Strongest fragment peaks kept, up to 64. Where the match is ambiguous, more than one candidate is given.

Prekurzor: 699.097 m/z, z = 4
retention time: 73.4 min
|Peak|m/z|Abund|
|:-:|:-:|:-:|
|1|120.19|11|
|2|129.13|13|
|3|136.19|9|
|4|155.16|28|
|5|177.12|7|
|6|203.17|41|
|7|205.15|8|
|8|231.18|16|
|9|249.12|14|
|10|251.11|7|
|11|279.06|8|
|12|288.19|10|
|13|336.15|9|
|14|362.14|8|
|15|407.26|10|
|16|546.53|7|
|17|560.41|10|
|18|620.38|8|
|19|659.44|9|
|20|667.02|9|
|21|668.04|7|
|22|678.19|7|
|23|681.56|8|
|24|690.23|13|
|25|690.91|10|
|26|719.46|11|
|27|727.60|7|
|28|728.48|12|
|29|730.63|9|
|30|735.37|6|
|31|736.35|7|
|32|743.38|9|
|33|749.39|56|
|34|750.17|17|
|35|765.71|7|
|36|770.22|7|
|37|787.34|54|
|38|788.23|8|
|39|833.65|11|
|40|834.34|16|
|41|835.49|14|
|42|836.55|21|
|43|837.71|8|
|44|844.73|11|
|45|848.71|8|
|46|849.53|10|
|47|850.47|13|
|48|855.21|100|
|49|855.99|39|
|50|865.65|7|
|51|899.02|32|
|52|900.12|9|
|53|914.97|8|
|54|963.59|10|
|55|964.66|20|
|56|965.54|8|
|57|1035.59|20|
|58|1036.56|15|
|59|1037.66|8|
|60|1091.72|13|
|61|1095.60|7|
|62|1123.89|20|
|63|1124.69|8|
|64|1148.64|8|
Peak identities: y5 (620.38) | y6 (735.37) | y7 (834.34) | y8 (963.59) | y9 (1091.72) | y9++ (546.53) | y15++ (836.55) | y21+++ (749.39) | y24+++ (855.21) | b2 (231.18) | b3 (288.19) | b9 (850.47) | a2 (203.17) | a4 (407.26) | imm F (120.19)
Top hit: VMGFIGGTSDRPAPISDKEVDAIM[Oxidation]NR as its M+1 isotope
Estimated probability: 0.40
Could also be: VMGFIGGTSDR[Deamidated]PAPISDKEVDAIM[Oxidation]NR, 0.25; VMGFIGGTSDRPAPISDKEVDAIM[Oxidation]N[Deamidated]R, 0.05

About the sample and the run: The digest was prepared with trypsin. Fragmentation by HCD; spectra measured on Orbitrap Fusion. Fragment m/z values are accurate only to about 0.5.